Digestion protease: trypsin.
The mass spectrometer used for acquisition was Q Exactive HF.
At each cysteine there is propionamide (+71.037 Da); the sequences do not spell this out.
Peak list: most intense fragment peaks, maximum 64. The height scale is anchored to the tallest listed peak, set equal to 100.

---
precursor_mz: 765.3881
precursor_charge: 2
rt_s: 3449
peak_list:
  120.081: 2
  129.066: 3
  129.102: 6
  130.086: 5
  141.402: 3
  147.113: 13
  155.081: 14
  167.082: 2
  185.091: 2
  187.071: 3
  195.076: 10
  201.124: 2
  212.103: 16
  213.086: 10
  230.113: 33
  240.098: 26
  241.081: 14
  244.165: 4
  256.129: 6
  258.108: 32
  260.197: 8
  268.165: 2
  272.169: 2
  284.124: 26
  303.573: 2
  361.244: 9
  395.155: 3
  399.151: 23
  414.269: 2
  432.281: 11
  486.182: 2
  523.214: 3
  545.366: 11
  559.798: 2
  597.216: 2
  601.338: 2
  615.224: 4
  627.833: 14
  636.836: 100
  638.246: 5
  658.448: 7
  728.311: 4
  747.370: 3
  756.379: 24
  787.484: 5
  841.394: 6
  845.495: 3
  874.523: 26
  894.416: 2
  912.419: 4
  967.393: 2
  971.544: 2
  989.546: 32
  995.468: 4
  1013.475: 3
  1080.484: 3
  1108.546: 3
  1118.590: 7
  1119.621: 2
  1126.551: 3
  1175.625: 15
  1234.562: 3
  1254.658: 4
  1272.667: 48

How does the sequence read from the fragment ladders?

Taking the precursor at m/z 765.3881 with its charge of 2+, we get a neutral mass of 1528.762 Da.

The y series is read from the C-terminus and starts from water plus a proton (19.018):
y1 147.113: +128.095 = K
y2 260.197: +113.084 = L/I
y3 361.244: +101.047 = T
y4 432.281: +71.037 = A
y5 545.366: +113.085 = L/I
y6 658.448: +113.082 = L/I
y7 787.484: +129.036 = E
y8 874.523: +87.039 = S
y9 989.546: +115.023 = perhaps D
y10 1118.590: +129.044 = E
y11 1175.625: +57.035 = G
y12 1272.667: +97.042 = P
Gap from the last y ion to MH+: 257.10 = possibly A + W, or E + Q

From these steps alone: {257.10}PGE{115.023}SELLATLK. L = Leu or Ile.

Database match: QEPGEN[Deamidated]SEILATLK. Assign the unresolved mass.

QE accounts for the 257.10 gap (calc. 257.101).
N[Deamidated] accounts for the 115.023 gap (calc. 115.027).
Whole peptide: calculated 1528.762 Da, measured 1528.762.

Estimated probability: 0.99
Peak labels: y1-H2O = 129.102; y1-NH3 = 130.086; y1 = 147.113; PG internal = 155.081; GE internal = 187.071; a2 = 230.113; b2-H2O = 240.098; b2-NH3 = 241.081; b2 = 258.108; y2 = 260.197; EPG internal = 284.124; y3 = 361.244; b4-NH3 = 395.155; PGEN[Deamidated] internal = 399.151; y4-H2O = 414.269; y4 = 432.281; PGEN[Deamidated]S internal = 486.182; b5-H2O = 523.214; y5 = 545.366; y10++ = 559.798; PGEN[Deamidated]SE internal = 615.224; y12-H2O++ = 627.833; y12++ = 636.836; b6-H2O = 638.246; y6 = 658.448; prec-H2O++ = 756.379; y7 = 787.484; y8 = 874.523; b9-H2O = 967.393; y9-H2O = 971.544; y9 = 989.546; b10-H2O = 1080.484; y10 = 1118.590; y11 = 1175.625; y12-H2O = 1254.658; y12 = 1272.667